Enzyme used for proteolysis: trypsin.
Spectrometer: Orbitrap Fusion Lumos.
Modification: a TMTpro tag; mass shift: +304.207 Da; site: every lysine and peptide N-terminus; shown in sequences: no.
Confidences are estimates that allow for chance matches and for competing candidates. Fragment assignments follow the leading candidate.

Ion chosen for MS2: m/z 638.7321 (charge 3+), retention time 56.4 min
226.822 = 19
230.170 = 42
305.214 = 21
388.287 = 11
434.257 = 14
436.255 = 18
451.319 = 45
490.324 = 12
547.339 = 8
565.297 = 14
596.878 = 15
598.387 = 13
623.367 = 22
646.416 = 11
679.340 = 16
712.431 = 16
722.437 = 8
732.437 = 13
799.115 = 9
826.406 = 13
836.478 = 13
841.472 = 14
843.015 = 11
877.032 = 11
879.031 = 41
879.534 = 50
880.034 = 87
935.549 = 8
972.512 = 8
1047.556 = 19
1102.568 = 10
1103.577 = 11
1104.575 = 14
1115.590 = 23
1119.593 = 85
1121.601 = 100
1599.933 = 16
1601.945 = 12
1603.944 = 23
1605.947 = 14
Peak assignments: intact tag at 305.214, b1 at 434.257, y1 at 451.319, b3++ at 490.324, b2 at 547.339, b5++ at 596.878, y3 at 623.367, b6++ at 646.416, y4 at 722.437, b8++ at 732.437, y5 at 836.478, y6 at 935.549
Sequence: EIKVNVGDK (confidence 50%); alternatively ELKVNVGDK (confidence 50%)
Observed mass: 1913.174 Da